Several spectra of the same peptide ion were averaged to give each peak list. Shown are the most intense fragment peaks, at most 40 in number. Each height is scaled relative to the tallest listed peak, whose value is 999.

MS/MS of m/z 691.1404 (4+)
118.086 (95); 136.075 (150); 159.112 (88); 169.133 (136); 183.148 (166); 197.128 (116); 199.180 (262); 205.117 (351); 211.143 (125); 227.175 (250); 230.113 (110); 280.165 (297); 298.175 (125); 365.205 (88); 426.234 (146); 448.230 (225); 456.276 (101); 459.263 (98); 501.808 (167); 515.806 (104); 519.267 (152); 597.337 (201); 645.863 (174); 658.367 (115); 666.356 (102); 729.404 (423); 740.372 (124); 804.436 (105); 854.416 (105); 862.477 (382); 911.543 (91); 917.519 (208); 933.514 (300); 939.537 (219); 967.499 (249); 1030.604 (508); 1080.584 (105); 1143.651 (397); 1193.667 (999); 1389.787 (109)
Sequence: LLLNPTHQIYPVTQPLAPVHNPISV, 99%
Mods: none
Backbone bonds with an ion: 12 of 24
From protein: Beta-casein (CSN2, P05814)
Protein positions: 202-226
Peak assignments: [(1193.667, "b10"), (1030.604, "b9"), (1143.651, "y11"), (862.477, "y8"), (205.117, "y2"), (933.514, "y9"), (280.165, "int. PVT-18"), (199.180, "a2"), (227.175, "b2"), (448.230, "int. PVHN"), (917.519, "b8"), (597.337, "b10(2+)"), (645.863, "b11(2+)"), (183.148, "int. PL-28"), (136.075, "imm. Y"), (426.234, "int. LNPT"), (169.133, "int. PV-28"), (211.143, "int. PL"), (298.175, "int. PVT"), (740.372, "int. PTHQIY"), (197.128, "int. PV"), (658.367, "int. PVHNPI"), (230.113, "int. TQ"), (1389.787, "b12"), (515.806, "b9(2+)"), (666.356, "y6"), (459.263, "b8(2+)"), (118.086, "y1")]

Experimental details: Sample origin: Homo sapiens. Fragmentation technique: HCD.